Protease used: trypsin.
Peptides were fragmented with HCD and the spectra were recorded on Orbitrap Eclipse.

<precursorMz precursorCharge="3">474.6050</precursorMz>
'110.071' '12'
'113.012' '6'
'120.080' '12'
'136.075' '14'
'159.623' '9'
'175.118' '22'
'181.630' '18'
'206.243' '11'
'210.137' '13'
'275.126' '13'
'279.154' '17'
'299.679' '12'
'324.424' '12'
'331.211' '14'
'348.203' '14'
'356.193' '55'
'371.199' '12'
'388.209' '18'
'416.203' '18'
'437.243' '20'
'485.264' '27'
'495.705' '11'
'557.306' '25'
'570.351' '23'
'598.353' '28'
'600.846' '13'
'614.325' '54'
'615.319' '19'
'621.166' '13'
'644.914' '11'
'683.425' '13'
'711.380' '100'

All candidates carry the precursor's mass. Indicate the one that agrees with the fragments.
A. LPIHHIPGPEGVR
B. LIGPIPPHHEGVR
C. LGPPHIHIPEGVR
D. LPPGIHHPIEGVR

Option A: LPIHHIPGPEGVR. Matched b and y ions: 9 for A, 2 for B, 4 for C and 2 for D.

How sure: confident
Fragment annotation: 175.118 -> y1 +R | 331.211 -> y3 +GV | 557.306 -> y5 +PE | 279.154 -> y5²⁺ | 614.325 -> y6 +G | 711.380 -> y7 +P | 356.193 -> y7²⁺ | 598.353 -> b5 | 299.679 -> b5²⁺ | 570.351 -> a5 | 275.126 -> internal HH | 348.203 -> internal PIH | 388.209 -> internal IHH | 485.264 -> internal PIHH | 110.071 -> imm(H)